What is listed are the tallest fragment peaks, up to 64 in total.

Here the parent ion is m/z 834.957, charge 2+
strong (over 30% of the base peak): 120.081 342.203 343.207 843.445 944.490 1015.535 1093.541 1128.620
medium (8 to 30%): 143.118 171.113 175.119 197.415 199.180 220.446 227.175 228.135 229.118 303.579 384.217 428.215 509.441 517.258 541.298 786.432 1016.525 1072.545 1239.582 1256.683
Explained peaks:
y10: 1015.535
y9: 944.490
y8: 843.445
y3: 343.207
y11: 1128.620
b3: 342.203
a2: 199.180
y4: 517.258
internal GGL: 228.135
y1: 175.119
y12: 1256.683
b5: 541.298
internal GL-28: 143.118
internal GL: 171.113
y7: 786.432
internal LD: 229.118
b2: 227.175
internal LDAQ: 428.215
Interpretation: LLDAQLATGGLVC[Propionamide]PAR
How sure: 99%
Elemental formula: C72H125N21O22S | Monoisotopic mass: 1667.9029 Da | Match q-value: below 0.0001 | Species: Bos taurus

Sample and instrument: The sample material stems from Bos taurus. Recorded for this sample: strain: German Holstein; material: kidney cortex and medulla; medium: total mixed ration, 15% crude protein. Proteins were digested with trypsin. The instrument was Q Exactive HF.